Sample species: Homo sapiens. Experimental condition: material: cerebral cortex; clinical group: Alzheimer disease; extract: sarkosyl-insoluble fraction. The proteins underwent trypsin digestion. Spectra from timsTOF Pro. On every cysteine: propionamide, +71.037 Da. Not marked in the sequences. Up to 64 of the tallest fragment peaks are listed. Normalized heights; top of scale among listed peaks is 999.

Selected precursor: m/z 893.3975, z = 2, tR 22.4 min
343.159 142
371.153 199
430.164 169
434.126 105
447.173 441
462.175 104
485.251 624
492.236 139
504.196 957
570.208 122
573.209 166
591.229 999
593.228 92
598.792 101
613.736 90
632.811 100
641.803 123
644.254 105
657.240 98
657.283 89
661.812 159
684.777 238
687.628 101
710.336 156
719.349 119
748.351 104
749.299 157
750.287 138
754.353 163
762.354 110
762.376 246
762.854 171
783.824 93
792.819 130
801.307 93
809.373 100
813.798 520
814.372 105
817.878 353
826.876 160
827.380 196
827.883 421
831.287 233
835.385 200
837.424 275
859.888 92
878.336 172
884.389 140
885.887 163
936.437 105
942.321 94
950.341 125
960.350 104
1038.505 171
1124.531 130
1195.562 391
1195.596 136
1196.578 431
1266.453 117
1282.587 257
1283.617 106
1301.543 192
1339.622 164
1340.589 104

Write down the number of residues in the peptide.
Residues: 19.

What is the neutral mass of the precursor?
Neutral mass: 1784.780 Da; formula: (m/z − 1.00728) × 2.

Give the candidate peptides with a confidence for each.
AGEARPGPTAESASGPSED (secure, 99%)

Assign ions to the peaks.
447.173 -> y4, 504.196 -> y5, 591.229 -> y6, 749.299 -> y8, 878.336 -> y9, 1301.543 -> y14, 485.251 -> b5, 837.424 -> b9, 1124.531 -> b12, 1195.562 -> b13, 1282.587 -> b14, 641.803 -> b14++, 1339.622 -> b15, 762.354 -> b17++, 826.876 -> b18++, 573.209 -> y6-H2O, 644.254 -> y7-H2O, 719.349 -> b8-NH3, 632.811 -> b14-H2O++, 661.812 -> b15-NH3++, 710.336 -> b16-NH3++, 817.878 -> b18-H2O++, 884.389 -> precursor-H2O++, 371.153 -> GPSE internal, 762.854 -> b17++ isotope, 827.380 -> b18++ isotope

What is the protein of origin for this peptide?
Sequestosome-1 (SQSTM1, Q13501), residues 213 to 231.

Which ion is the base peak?
m/z 591.229 is identified as y6, representing the last 6 residues (SGPSED), charge 1+.

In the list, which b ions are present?
b5, b9, b12, b13, b14, b15, b17 and b18.